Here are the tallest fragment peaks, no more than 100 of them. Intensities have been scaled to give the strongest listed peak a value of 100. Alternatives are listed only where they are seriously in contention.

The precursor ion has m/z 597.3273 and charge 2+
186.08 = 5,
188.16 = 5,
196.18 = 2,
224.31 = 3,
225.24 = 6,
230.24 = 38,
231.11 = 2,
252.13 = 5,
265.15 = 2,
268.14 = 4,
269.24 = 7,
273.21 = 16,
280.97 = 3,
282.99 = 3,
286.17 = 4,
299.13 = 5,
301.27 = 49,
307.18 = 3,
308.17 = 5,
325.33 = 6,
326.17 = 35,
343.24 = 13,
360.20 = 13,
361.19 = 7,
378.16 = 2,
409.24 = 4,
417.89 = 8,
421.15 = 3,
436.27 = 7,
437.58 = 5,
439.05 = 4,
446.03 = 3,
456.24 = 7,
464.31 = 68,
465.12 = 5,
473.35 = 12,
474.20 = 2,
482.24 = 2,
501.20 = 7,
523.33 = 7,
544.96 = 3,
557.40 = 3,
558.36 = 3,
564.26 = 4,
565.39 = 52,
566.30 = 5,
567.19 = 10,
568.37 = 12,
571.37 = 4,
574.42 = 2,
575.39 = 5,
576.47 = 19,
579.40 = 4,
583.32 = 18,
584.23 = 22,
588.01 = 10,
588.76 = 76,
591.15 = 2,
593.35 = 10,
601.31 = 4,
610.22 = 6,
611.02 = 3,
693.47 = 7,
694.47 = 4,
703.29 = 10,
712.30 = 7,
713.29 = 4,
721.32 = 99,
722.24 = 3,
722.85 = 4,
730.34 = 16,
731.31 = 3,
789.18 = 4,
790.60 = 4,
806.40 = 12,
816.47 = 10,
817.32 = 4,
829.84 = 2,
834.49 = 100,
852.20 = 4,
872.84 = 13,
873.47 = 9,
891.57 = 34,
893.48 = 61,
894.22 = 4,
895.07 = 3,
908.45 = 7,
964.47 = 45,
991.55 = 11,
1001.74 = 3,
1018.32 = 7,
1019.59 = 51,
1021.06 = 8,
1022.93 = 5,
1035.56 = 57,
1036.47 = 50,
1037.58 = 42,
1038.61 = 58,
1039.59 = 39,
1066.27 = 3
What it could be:
- (+229.16)-AYEQLGQR, 0.99
Mods: a TMT 6/10/11-plex tag on the N-terminus
Molecular formula: C49[13C]4H85N14[15N]O16
Precursor mass error: -0.2 ppm
Bond coverage: 7 of 7
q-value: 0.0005
Measured neutral mass: 1192.640 Da
Order not fixed by the main ion series: none
Explained peaks: 360.20 is y3 +GQR, 473.35 is y4 +L, 601.31 is y5 +Q, 730.34 is y6 +E, 893.48 is y7 +Y, 301.27 is b1 +(+229.16)-A, 464.31 is b2 +Y, 593.35 is b3 +E, 721.32 is b4 +Q, 834.49 is b5 +L, 891.57 is b6 +G, 1019.59 is b7 +Q, 286.17 is y2-NH3, 343.24 is y3-NH3, 456.24 is y4-NH3, 583.32 is y5-H2O, 575.39 is b3-H2O, 816.47 is b5-H2O, 873.47 is b6-H2O, 273.21 is a1, 436.27 is a2, 565.39 is a3, 991.55 is a7, 588.76 is precursor-H2O 2+, 465.12 is b2 iso1, 474.20 is y4 iso1, 722.24 is b4 iso1, 731.31 is y6 iso1, 817.32 is b5-H2O iso1

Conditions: Organisms in this study: Homo sapiens and Mus musculus. The digest was prepared with trypsin. Tandem mass spectra were obtained by CID. Fragment tolerance: 0.5 m/z.